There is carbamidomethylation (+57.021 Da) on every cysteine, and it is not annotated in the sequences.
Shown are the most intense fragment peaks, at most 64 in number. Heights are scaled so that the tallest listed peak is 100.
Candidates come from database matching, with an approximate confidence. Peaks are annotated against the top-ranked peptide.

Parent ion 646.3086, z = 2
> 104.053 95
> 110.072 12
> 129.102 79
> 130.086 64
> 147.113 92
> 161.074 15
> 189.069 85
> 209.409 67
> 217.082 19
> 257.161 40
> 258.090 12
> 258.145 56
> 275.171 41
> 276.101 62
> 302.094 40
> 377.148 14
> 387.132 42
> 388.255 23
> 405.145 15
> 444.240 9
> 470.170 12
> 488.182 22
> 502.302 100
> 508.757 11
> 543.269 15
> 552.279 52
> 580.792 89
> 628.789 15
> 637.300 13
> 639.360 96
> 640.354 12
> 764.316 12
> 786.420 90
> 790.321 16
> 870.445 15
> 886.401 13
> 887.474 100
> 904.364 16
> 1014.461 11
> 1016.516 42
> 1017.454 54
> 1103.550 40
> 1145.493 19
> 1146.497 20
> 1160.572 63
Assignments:
| m/z | ion |
|---|---|
| 147.113 | y1 |
| 275.171 | y2 |
| 388.255 | y3 |
| 502.302 | y4 |
| 639.360 | y5 |
| 786.420 | y6 |
| 887.474 | y7 |
| 444.240 | y7²⁺ |
| 1016.516 | y8 |
| 508.757 | y8²⁺ |
| 1103.550 | y9 |
| 552.279 | y9²⁺ |
| 1160.572 | y10 |
| 580.792 | y10²⁺ |
| 189.069 | b2 |
| 276.101 | b3 |
| 405.145 | b4 |
| 790.321 | b7 |
| 904.364 | b8 |
| 1017.454 | b9 |
| 1145.493 | b10 |
| 129.102 | y1-H2O |
| 130.086 | y1-NH3 |
| 257.161 | y2-H2O |
| 258.145 | y2-NH3 |
| 870.445 | y7-NH3 |
| 543.269 | y9-H2O²⁺ |
| 258.090 | b3-H2O |
| 387.132 | b4-H2O |
| 488.182 | b5-H2O |
| 161.074 | a2 |
| 377.148 | a4 |
| 637.300 | p-H2O²⁺ |
| 217.082 | internal-SE |
| 104.053 | M immonium |
| 110.072 | H immonium |
| 1146.497 | b10 13C |
Best hit: MGSETFHNLQK (near certain, 99%)
Modified residues: none
Elemental formula: C55H86N16O18S
Theoretical neutral mass: 1290.6027 Da
Intensity explained: 90%
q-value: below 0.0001
Protein's organism: Liquorilactobacillus hordei
Measured neutral mass: 1290.603 Da

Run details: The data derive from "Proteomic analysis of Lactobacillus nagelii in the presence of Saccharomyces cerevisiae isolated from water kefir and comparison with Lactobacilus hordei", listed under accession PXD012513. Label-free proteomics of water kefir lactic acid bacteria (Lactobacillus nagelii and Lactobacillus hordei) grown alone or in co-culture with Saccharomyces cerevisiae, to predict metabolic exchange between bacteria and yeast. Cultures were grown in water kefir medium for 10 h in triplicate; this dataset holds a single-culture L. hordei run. Experimental condition: organism: Liquorilactobacillus hordei; strain: TMW 1.1822; material: whole culture cells; treatment: none (single culture); time: 10 hour; medium: water kefir medium. The digestion used trypsin. Instrument: Q Exactive HF; fragmentation: HCD.